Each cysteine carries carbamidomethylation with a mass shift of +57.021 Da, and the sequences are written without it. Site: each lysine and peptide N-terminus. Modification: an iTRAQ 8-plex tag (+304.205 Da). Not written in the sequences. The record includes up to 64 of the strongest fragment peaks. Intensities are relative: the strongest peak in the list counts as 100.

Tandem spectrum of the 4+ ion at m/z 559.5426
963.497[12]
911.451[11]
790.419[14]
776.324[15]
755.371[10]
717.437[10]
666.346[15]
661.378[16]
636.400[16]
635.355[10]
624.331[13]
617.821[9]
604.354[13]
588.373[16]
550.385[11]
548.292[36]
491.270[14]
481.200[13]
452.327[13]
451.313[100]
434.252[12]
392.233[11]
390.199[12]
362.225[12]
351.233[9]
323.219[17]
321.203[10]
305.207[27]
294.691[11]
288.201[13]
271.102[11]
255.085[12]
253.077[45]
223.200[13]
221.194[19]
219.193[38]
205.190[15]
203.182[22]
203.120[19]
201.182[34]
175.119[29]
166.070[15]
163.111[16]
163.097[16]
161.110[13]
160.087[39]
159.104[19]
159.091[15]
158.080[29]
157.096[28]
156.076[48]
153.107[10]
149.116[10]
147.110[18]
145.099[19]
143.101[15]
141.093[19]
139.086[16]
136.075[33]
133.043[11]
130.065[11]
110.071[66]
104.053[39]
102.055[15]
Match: EGGIENPGTMEDIHK
Assignment confidence: 0.99
Mods: only the fixed ones; Molecular formula: C81[13C]14H155N25[15N]2O32S; Error: -2.2 ppm; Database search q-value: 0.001; Protein's organism: Penaeus vannamei; Measured neutral mass: 2234.141 Da; Residues the ladder does not order: G8-D12
Labelled peaks: 451.313 (y1), 110.071 (imm. H), 104.053 (imm. M), 548.292 (b3), 588.373 (y2), 661.378 (b4), 102.055 (imm. E), 666.346 (y9(2+)), 790.419 (b5), 491.270 (b2), 434.252 (b1), 294.691 (y2(2+)), 351.233 (y3(2+)), 617.821 (y8(2+))

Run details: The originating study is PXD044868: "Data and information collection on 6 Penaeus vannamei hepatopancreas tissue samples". Species sampled: Penaeus vannamei. Experimental condition: material: hepatopancreas; treatment: white spot syndrome virus infection; time: 12 h post infection. Enzymatic digestion was performed using trypsin. The instrument in this experiment was Q Exactive HF.